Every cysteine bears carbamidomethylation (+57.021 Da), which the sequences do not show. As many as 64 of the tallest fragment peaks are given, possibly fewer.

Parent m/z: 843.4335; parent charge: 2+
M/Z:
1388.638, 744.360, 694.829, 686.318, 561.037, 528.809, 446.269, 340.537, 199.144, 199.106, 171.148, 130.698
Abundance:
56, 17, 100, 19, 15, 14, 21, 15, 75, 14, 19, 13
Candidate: VVVPEEEETDIKNGK
Certainty: 60%
Assigned peaks:
171.15 a2
199.14 b2
446.27 y4
686.32 y12-NH3 2+
694.83 y12 2+
744.36 y13 2+
1388.64 y12

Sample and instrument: The material is from Bacillus atrophaeus ATCC 9372. Sample details: strain: ATCC 9372; material: spores; extract: SDS-PAGE single band, trypsin digest. The enzyme used for digestion was trypsin. Instrument used: Q Exactive HF.